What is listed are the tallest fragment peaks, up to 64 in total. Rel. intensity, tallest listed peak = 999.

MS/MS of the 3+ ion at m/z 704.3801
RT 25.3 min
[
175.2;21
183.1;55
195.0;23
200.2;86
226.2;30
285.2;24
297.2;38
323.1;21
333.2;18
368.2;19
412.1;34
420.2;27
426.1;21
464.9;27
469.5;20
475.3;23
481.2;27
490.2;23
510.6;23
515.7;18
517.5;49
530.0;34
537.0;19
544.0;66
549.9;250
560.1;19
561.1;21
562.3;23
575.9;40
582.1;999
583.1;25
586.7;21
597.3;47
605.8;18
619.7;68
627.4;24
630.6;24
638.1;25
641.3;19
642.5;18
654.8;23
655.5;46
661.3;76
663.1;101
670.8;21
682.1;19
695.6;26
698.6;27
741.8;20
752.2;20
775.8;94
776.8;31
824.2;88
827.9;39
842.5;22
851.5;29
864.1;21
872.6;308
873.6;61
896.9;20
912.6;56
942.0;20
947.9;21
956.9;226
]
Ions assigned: 175.2 = y1 | 663.1 = y12(2+) | 775.8 = y14(2+) | 824.2 = y15(2+) | 549.9 = y15(3+) | 872.6 = y16(2+) | 582.1 = y16(3+) | 956.9 = y18(2+) | 200.2 = b2 | 297.2 = b3 | 368.2 = b4 | 562.3 = b6 | 842.5 = b17(2+) | 183.1 = b2-17
Sequences that fit:
1. AQPAPPPQPAPGYARPSRPR (confidence 99%)
Mods: none; Chemical formula: C94H147N31O25; Theoretical neutral mass: 2110.1184 Da; Error: +0.0 ppm; Share of listed intensity explained: 61%; Bond coverage: 8 of 19; Protein match: SGNH hydrolase-type esterase domain-containing protein (TK0001_2453, A0A2N9ANZ5); Position in protein: 102-121; Taxon: Methylorubrum extorquens; Order not fixed by the main ion series: A1-Q2, P7-Q8, P9-S17, R18-P19

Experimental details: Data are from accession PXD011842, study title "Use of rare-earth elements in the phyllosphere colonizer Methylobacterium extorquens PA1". Biological source: Methylorubrum extorquens PA1. Sample conditions: strain: PA1; material: bacterial cells. The protease used was trypsin. MS/MS on Orbitrap Fusion, fragmentation by HCD. The fragment scans are low resolution (about ±0.5 m/z).